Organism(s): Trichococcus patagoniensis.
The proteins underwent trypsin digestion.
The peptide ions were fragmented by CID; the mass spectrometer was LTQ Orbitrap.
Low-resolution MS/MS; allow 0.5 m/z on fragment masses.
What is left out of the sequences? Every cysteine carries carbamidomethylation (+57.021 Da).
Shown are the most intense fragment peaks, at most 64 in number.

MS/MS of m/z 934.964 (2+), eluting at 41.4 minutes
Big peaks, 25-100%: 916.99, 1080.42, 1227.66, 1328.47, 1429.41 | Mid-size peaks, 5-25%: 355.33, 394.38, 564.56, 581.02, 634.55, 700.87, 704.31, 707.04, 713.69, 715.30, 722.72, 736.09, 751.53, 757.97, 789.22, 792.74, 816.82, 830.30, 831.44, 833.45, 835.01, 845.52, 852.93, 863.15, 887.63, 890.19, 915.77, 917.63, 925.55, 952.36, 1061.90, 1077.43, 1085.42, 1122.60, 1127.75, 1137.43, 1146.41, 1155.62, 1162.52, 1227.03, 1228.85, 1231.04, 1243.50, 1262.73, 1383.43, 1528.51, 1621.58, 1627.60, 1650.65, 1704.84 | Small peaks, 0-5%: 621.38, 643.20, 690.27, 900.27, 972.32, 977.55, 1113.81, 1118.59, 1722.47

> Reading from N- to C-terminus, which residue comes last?
Residue: lysine (K).

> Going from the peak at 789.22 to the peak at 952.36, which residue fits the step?
The difference is 163.14, which corresponds to tyrosine (Y), residue mass 163.06.

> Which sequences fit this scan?
- LQVVTTFYPM[Oxidation]YDFTK: 0.99

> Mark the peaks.
- y11²⁺, 715.30
- b7, 789.22
- y7-NH3, 900.27
- y7, 916.99
- parent-H2O²⁺, 925.55
- b8, 952.36
- y8, 1080.42
- y9, 1227.66
- y9+i, 1228.85
- y10, 1328.47
- y11, 1429.41
- y12, 1528.51
- b13, 1621.58
- y13, 1627.60
- b14, 1722.47

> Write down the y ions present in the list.
y7, y8, y9, y10, y11, y12 and y13.